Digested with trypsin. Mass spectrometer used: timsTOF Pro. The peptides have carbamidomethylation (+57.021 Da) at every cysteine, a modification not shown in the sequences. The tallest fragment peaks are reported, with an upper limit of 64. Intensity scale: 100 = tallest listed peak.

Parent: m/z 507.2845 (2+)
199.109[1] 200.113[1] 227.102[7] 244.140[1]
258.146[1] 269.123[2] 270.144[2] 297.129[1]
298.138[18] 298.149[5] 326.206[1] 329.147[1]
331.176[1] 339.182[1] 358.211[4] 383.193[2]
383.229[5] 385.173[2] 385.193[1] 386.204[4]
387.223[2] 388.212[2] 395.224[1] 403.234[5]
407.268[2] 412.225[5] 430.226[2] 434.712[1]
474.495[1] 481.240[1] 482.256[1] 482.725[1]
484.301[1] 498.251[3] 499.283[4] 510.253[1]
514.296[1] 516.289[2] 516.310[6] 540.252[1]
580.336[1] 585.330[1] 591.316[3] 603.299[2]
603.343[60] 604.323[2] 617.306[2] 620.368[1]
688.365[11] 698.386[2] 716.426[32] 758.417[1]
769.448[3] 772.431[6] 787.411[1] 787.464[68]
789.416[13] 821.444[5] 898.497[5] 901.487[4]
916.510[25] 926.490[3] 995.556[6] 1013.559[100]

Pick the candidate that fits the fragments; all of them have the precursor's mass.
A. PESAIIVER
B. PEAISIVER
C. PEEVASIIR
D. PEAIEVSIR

B - PEAISIVER.

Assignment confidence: almost certain, 99%
Peak annotations: 199.109 a2, 227.102 b2, 270.144 a3, 298.138 b3, 386.204 y3-NH3, 403.234 y3, 498.251 b5, 499.283 y4-NH3, 516.310 y4, 585.330 y5-H2O, 603.343 y5, 716.426 y6, 769.448 y7-H2O, 787.464 y7, 821.444 b8-H2O, 898.497 y8-H2O, 916.510 y8, 1013.559 precursor